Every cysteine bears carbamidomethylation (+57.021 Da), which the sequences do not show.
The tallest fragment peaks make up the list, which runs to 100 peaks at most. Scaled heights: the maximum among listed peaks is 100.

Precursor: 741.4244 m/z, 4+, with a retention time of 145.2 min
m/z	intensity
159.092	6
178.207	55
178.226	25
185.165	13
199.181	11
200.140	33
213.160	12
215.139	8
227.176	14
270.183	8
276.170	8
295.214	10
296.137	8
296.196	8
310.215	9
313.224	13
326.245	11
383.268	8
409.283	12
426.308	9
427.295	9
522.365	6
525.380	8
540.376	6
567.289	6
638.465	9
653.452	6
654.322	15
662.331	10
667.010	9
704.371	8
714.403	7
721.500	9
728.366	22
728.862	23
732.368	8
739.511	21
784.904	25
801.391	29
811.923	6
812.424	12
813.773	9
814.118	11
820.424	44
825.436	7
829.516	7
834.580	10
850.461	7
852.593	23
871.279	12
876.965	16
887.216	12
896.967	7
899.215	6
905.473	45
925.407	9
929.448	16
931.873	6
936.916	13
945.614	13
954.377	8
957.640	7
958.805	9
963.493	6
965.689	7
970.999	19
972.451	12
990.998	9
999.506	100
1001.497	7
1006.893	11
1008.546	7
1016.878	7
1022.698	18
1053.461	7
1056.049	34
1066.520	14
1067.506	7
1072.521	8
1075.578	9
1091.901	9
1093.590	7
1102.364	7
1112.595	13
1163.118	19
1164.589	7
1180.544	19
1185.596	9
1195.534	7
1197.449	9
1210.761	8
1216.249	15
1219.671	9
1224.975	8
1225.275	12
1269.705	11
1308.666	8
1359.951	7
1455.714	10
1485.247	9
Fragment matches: IV-CO internal 185.165 | LI-CO internal 199.181 | b2 200.140 | IV internal 213.160 | LT internal 215.139 | LI internal 227.176 | y2 276.170 | b3-H2O 295.214 | b3-NH3 296.196 | b3 313.224 | LIV internal 326.245 | b4-NH3 409.283 | b4 426.308 | IVLT internal 427.295 | b5 525.380 | y4 567.289 | b6 638.465 | y5 654.322 | y18+++ 704.371 | b7-H2O 721.500 | y11++ 728.366 | y11++ M+1 728.862 | b7 739.511 | y12++ 784.904 | y6 801.391 | y13++ 820.424 | b8-H2O 834.580 | b8 852.593 | y14++ 876.965 | y15-NH3++ 896.967 | y15++ 905.473 | y7 929.448 | b9 965.689 | y16++ 970.999 | y17-NH3++ 990.998 | y17++ 999.506 | b10 1022.698 | y18++ 1056.049 | y8 1066.520 | y19++ 1112.595 | y20++ 1163.118 | y9 1180.544 | b12 1210.761 | y21++ 1219.671 | y10 1308.666 | y11 1455.714
Proposed peptides:
1. AKLIVLTLLGMGLALFKNHQFSYQTR	99%
PTMs: none
Molecular formula: C138H224N36O34S
Source protein: Paraoxonase (EGK_13925, A0A8J8YIF5)
Residues: 2-27
Species: Macaca mulatta
Order not shown by the fragments: A1-K2, Y23-Q24, T25-R26

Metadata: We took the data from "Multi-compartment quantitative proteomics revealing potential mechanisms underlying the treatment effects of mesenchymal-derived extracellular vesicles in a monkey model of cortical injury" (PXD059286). The biological source of the sample is Macaca mulatta. Experimental condition: material: depleted plasma; health: cortical injury of primary motor cortex; time: 14 days after injury (before second infusion). Proteolytic enzyme: trypsin. MS instrument: Orbitrap Fusion Lumos | fragmentation: HCD.